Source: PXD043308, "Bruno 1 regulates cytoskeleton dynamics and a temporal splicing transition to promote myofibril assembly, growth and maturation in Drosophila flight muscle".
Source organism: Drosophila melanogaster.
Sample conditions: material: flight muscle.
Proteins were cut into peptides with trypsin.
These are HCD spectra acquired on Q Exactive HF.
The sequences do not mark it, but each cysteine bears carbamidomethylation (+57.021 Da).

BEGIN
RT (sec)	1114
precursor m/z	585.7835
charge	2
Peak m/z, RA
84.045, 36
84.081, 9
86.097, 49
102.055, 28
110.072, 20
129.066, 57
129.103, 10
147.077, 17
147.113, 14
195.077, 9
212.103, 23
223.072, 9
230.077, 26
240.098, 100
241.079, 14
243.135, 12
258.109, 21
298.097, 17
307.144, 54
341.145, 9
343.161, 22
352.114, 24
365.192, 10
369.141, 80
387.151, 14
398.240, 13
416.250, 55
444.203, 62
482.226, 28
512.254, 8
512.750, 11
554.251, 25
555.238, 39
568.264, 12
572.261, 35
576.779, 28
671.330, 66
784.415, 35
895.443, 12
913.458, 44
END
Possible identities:
1. EQELVQHCK [very high, 99%]
Modifications: only the fixed ones | Molecular formula: C48H79N15O17S | Calculated monoisotopic mass: 1169.5499 Da | Precursor mass error: +2.2 ppm | Matched intensity: 75% | Bond coverage: 7 of 8 | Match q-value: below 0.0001 | Protein's organism: Drosophila melanogaster | Precursor neutral mass: 1169.552 Da
Peak assignments: {"84.05": "Imm-E-18", "84.08": "Imm-K-17", "86.10": "Imm-L/I", "102.06": "a1", "110.07": "Imm-H", "129.10": "y1-18", "147.11": "y1", "240.10": "b2-18", "243.14": "internal EL", "258.11": "b2", "298.10": "internal HC", "307.14": "y2", "365.19": "internal VQH", "369.14": "b3-18", "387.15": "b3", "444.20": "y3", "482.23": "b4-18", "512.25": "y8-18^2", "512.75": "y8-17^2", "554.25": "y4-18", "555.24": "y4-17", "572.26": "y4", "576.78": "p-18^2", "671.33": "y5", "784.42": "y6", "895.44": "y7-18", "913.46": "y7"}